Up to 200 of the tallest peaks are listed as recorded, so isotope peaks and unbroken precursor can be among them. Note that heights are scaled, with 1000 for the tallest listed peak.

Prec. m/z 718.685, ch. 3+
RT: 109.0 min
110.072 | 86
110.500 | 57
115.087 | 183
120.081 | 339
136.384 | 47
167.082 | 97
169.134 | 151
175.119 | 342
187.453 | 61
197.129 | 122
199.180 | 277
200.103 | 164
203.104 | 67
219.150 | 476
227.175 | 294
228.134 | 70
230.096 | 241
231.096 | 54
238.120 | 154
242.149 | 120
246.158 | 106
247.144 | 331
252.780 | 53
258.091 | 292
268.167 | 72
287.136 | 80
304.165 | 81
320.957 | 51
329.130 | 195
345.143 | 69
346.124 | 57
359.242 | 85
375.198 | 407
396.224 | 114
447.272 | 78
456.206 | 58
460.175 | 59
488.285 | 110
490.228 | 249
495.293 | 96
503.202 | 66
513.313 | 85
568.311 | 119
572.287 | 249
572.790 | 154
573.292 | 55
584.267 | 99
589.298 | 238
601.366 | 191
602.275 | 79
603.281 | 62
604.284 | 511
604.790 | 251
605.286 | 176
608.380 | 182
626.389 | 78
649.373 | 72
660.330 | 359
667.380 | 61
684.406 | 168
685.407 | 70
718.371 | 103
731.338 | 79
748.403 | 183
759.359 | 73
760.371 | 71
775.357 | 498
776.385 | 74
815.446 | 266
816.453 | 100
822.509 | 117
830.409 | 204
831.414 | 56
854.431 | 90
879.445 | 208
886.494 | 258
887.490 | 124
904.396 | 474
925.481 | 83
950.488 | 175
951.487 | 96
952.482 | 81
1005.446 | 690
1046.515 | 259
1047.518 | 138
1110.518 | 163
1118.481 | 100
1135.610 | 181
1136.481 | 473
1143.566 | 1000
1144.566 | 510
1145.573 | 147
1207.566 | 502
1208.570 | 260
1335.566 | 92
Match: VFVGATDSAVPC[+57.0215]AMM[+15.9949]LELAR
Confidence: near certain
Mods: carbamidomethylation on C12 and oxidation on M15
Formula: C92H152N24O29S3
Calculated mass: 2153.0319 Da
Intensity explained: 49%
Backbone bonds with an ion: 11 of 19
Protein: Glutaminyl-peptide cyclotransferase (QPCT, Q16769)
Position in protein: 153-172
Species: Homo sapiens
What each peak is: 175.119 (y1), 246.158 (y2), 359.242 (y3), 488.285 (y4), 601.366 (y5), 748.403 (y6), 879.445 (y7), 950.488 (y8), 1110.518 (y9), 1207.566 (y10), 604.284 (y10^2+), 247.144 (b2), 684.406 (y6-CH4SO), 815.446 (y7-CH4SO), 1046.515 (y9-CH4SO), 1143.566 (y10-CH4SO), 572.287 (y10-CH4SO^2+), 759.359 (b8-H2O), 830.409 (b9-H2O), 219.150 (a2), 228.134 (internal-VGA), 268.167 (internal-AVP), 304.165 (internal-FVG), 329.130 (internal-PC[+57.0215]A), 345.143 (internal-GATD), 120.081 (F immonium), 572.790 (y10-CH4SO^2+ isotope), 573.292 (y10-CH4SO^2+ 2nd isotope), 604.790 (y10^2+ isotope), 605.286 (y10^2+ 2nd isotope), 685.407 (y6-CH4SO isotope), 816.453 (y7-CH4SO isotope), 831.414 (b9-H2O isotope), 951.487 (y8 isotope), 952.482 (y8 2nd isotope), 1047.518 (y9-CH4SO isotope), 1144.566 (y10-CH4SO isotope), 1145.573 (y10-CH4SO 2nd isotope), 1208.570 (y10 isotope)

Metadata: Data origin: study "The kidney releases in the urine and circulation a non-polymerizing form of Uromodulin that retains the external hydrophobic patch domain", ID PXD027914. Taxon: Homo sapiens. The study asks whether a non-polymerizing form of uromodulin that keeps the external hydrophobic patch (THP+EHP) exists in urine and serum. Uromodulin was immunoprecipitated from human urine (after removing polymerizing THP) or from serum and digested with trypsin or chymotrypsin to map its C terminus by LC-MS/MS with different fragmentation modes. Digestion protease: trypsin. The experiment used HCD for fragmentation.